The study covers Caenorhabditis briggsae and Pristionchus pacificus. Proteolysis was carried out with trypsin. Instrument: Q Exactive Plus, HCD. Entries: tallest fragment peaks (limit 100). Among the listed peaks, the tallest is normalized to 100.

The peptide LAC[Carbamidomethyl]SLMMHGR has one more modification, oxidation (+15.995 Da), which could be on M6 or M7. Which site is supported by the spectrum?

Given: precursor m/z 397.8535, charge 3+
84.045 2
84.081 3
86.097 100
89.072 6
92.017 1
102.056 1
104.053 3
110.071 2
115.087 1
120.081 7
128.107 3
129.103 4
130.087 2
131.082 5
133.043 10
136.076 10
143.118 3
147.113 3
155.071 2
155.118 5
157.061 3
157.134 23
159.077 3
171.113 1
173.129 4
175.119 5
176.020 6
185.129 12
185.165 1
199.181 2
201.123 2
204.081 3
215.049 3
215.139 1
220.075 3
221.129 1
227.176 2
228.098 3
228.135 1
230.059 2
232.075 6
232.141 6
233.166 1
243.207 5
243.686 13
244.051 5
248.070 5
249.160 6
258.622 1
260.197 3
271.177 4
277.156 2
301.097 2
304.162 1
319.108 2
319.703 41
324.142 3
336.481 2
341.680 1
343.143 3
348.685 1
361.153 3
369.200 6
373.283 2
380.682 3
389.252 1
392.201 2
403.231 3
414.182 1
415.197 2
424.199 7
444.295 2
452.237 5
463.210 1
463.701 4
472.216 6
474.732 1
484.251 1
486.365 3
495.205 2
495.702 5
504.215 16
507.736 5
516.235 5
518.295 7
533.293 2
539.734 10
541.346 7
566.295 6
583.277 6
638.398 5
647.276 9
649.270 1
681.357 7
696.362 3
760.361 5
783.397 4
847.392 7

For y(4)^2+ at 258.622 and y(4) at 516.235, M7 gives a match and placement on M6 gives none. It sits on M7: LAC[Carbamidomethyl]SLMM[Oxidation]HGR.

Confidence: firm
Ions assigned: 175.119 is y(1), 232.141 is y(2), 369.200 is y(3), 516.235 is y(4), 258.622 is y(4)^2+, 647.276 is y(5), 324.142 is y(5)^2+, 760.361 is y(6), 380.682 is y(6)^2+, 847.392 is y(7), 424.199 is y(7)^2+, 504.215 is y(8)^2+, 336.481 is y(8)^3+, 539.734 is y(9)^2+, 185.129 is b(2), 452.237 is y(4)-CH4SO, 583.277 is y(5)-CH4SO, 696.362 is y(6)-CH4SO, 348.685 is y(6)-CH4SO^2+, 783.397 is y(7)-CH4SO, 392.201 is y(7)-CH4SO^2+, 415.197 is y(7)-H2O^2+, 472.216 is y(8)-CH4SO^2+, 495.205 is y(8)-H2O^2+, 495.702 is y(8)-NH3^2+, 507.736 is y(9)-CH4SO^2+, 414.182 is b(4)-H2O, 157.134 is a(2), 173.129 is SL-CO internal, 201.123 is SL internal, 204.081 is AC[Carbamidomethyl]-CO internal, 220.075 is C[Carbamidomethyl]S-CO internal, 230.059 is C[Carbamidomethyl]S-H2O internal, 232.075 is AC[Carbamidomethyl] internal, 248.070 is C[Carbamidomethyl]S internal, 301.097 is AC[Carbamidomethyl]S-H2O internal, 319.108 is AC[Carbamidomethyl]S internal, 343.143 is C[Carbamidomethyl]SL-H2O internal, 361.153 is C[Carbamidomethyl]SL internal, 86.097 is imm. L/I, 104.053 is imm. M, 110.071 is imm. H, 133.043 is imm. C(cam)